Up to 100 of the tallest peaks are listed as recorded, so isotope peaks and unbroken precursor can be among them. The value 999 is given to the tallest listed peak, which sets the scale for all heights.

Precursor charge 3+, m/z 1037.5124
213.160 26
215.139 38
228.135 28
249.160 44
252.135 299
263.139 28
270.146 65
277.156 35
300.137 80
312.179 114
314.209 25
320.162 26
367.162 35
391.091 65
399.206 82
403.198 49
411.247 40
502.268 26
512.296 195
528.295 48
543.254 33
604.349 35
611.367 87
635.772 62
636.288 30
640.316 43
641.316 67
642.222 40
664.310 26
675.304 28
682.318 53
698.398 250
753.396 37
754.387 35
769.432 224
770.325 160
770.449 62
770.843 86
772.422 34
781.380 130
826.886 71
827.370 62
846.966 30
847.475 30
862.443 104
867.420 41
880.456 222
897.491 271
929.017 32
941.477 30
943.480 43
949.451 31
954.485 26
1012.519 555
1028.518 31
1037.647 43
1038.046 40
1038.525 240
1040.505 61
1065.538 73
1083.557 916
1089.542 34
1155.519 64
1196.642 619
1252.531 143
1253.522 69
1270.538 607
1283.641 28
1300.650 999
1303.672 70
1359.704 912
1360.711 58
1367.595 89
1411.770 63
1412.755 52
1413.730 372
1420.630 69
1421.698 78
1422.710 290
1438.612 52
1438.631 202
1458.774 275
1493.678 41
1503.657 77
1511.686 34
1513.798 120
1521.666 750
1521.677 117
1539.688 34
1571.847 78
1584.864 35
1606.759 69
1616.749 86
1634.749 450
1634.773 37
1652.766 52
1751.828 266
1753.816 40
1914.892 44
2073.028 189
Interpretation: EGGTVTHVVC(cam)DDPATLVYLADQASVTVHR
Assignment confidence: 0.99
Alternatives: none close
PTMs: carbamidomethylation on C10; Molecular formula: C133H212N38O46S; Bonds covered: 21 of 28; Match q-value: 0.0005; Source protein: DNA ligase-like protein (SRIMR7_20330, A0ABY3Z3G5); Residues: 141-169; Organism: Streptomyces rimosus; Residues the ladder does not order: E1-T6, C10-D11, H28-R29
Peak assignments: 312.179: y2, 411.247: y3, 512.296: y4, 611.367: y5, 698.398: y6, 769.432: y7, 897.491: y8, 1012.519: y9, 1083.557: y10, 1196.642: y11, 1359.704: y12, 1458.774: y13, 1571.847: y14, 1283.641: y23++, 682.318: b7, 781.380: b8, 880.456: b9, 1155.519: b11, 1270.538: b12, 635.772: b12++, 1367.595: b13, 1438.631: b14, 1539.688: b15, 1652.766: b16, 826.886: b16++, 1751.828: b17, 1914.892: b18, 1065.538: y10-H2O, 664.310: b7-H2O, 862.443: b9-H2O, 1252.531: b12-H2O, 1420.630: b14-H2O, 1521.666: b15-H2O, 1634.749: b16-H2O, 867.420: b17-H2O++, 753.396: a8, 1511.686: a15, 213.160: int LV, 215.139: int TL, 249.160: int YL-CO, 252.135: int PAT-H2O, 263.139: int VY, 270.146: int PAT, 277.156: int YL, 314.209: int TLV, 391.091: int C(cam)DD, 1360.711: y12 13C

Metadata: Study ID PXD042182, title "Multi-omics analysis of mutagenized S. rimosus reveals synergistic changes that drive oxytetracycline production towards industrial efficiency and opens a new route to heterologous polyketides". The sample under study is from Streptomyces rimosus subsp. rimosus. Recorded for this sample: material: cells. Digestion: trypsin. The spectra were recorded on Q Exactive HF. Fragment peaks have been charge-reduced to 1+ wherever their charge could be determined.